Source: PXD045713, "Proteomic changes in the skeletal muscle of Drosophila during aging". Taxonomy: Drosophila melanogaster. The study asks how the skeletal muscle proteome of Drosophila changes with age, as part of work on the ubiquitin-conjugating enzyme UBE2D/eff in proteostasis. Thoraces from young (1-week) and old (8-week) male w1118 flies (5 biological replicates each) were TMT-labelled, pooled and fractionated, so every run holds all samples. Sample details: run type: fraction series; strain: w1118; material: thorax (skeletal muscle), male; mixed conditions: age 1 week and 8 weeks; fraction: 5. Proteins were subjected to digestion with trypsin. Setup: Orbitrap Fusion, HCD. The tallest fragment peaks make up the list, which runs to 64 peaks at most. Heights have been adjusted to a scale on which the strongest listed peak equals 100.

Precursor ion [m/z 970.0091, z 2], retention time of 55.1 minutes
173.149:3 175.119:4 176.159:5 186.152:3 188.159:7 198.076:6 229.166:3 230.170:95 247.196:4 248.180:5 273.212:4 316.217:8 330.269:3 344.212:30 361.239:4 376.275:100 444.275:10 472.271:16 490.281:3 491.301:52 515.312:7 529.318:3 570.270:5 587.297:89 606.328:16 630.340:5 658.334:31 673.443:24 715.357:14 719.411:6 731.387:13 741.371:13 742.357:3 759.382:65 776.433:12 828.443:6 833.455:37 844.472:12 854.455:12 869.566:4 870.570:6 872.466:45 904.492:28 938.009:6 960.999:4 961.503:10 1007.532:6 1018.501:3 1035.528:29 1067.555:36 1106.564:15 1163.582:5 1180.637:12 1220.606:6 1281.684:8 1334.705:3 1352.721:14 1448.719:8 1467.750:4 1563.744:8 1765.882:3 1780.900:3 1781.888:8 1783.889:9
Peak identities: 376.275: y1; 491.301: y2; 606.328: y3; 719.411: y4; 776.433: y5; 833.455: y6; 904.492: y7; 1067.555: y8; 1180.637: y9; 1281.684: y10; 1352.721: y11; 1467.750: y12; 344.212: b1; 472.271: b2; 587.297: b3; 658.334: b4; 759.382: b5; 872.466: b6; 1035.528: b7; 1106.564: b8; 1163.582: b9; 1220.606: b10; 1448.719: b12; 1563.744: b13; 1334.705: y11-H2O; 570.270: b3-NH3; 741.371: b5-H2O; 742.357: b5-NH3; 854.455: b6-H2O; 1018.501: b7-NH3; 316.217: a1; 444.275: a2; 630.340: a4; 731.387: a5; 844.472: a6; 1007.532: a7; 960.999: parent-H2O++; 961.503: parent-NH3++; 230.170: whole tag
ID: [+229.1629]-NQDATIYAGGLDDK[+229.1629] (confidence 99%)
Mods: a TMT 6/10/11-plex tag on the N-terminus and a TMT 6/10/11-plex tag on K14
Chemical formula: C78[13C]8H137N19[15N]2O29
Monoisotopic mass: 1938.0100 Da
Precursor error: -3.3 ppm
Intensity explained: 86%
Protein match: Splicing factor 3B subunit 4 (Spx, Q24534)
Position in protein: 10-23
Protein's organism: Drosophila melanogaster
Neutral mass: 1938.004 Da